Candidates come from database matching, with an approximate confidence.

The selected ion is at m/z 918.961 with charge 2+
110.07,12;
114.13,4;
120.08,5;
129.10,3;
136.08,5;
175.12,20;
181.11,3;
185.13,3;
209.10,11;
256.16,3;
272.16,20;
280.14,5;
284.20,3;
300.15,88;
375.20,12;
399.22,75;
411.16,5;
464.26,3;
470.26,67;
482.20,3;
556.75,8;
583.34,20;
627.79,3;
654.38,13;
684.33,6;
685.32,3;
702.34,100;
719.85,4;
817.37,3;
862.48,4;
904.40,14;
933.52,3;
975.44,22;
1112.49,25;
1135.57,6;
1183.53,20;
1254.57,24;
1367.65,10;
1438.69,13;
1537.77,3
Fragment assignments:
mz,ion
175.12,y1
375.20,y3
702.34,y6
817.37,y7
904.40,y8
975.44,y9
1112.49,y10
556.75,y10^2
1183.53,y11
1254.57,y12
627.79,y12^2
1367.65,y13
684.33,y13^2
1438.69,y14
719.85,y14^2
300.15,b3
399.22,b4
470.26,b5
583.34,b6
654.38,b7
862.48,b9
933.52,b10
1135.57,b12
685.32,y6-NH3
272.16,a3
181.11,int. AH-CO
185.13,int. AL
209.10,int. AH
256.16,int. ALA
280.14,int. AAH
284.20,int. ALV
411.16,int. HASD
110.07,H immonium
Peptide: [Formyl]-SALVALAAHASDPTEAER, 90%
Mods: formylation on the N-terminus
Elemental formula: C77H125N23O29
Calculated monoisotopic mass: 1835.9014 Da
Matched intensity: 96%
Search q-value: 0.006
Residues whose order the peaks leave open: S1-L3, P13-E15, A16-E17

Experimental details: The peptides come from proteins digested with trypsin. The instrument used was Q Exactive.